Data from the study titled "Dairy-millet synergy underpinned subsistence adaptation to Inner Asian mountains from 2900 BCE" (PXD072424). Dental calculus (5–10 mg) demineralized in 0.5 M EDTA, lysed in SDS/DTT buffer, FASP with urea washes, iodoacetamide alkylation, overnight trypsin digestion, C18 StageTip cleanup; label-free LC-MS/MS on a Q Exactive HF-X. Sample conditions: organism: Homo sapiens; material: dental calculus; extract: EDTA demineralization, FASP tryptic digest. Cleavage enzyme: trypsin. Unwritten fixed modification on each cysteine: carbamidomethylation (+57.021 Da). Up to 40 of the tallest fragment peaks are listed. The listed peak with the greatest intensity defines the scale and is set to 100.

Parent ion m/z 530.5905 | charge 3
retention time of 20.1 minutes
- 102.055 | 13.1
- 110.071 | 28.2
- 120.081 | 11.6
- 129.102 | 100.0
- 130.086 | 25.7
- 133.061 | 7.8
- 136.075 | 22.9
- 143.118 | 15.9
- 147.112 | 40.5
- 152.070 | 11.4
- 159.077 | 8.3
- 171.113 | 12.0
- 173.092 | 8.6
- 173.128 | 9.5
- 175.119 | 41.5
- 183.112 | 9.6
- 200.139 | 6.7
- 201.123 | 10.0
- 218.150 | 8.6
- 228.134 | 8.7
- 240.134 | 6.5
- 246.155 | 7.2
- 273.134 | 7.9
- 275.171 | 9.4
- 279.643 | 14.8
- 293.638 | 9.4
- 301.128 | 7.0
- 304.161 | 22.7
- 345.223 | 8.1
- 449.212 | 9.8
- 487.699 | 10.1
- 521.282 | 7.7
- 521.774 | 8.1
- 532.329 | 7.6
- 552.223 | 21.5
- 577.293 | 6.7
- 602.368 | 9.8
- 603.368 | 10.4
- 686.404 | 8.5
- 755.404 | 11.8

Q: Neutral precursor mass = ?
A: By the relation M = (m/z − 1.00728) × 3, M is 1588.750 Da.

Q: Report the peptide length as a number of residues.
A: Its length is 14 residues.

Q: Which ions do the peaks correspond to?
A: 147.112 [y1], 218.150 [y2], 275.171 [y3], 449.212 [b3], 293.638 [b4++], 487.699 [b8++], 552.223 [b9++], 129.102 [y1-H2O], 130.086 [y1-NH3], 200.139 [y2-H2O], 201.123 [y2-NH3], 228.134 [int VGA], 102.055 [imm E], 110.071 [imm H], 136.075 [imm Y]

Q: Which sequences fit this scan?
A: REYHGESDELVGAK
Certainty: 0.99

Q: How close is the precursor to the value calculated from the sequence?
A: With a calculated m/z of 530.5900, the error comes to +1.0 ppm.

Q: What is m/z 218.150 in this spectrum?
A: The annotation at m/z 218.150 is y2, which stands for the last 2 residues (AK), charge 1+.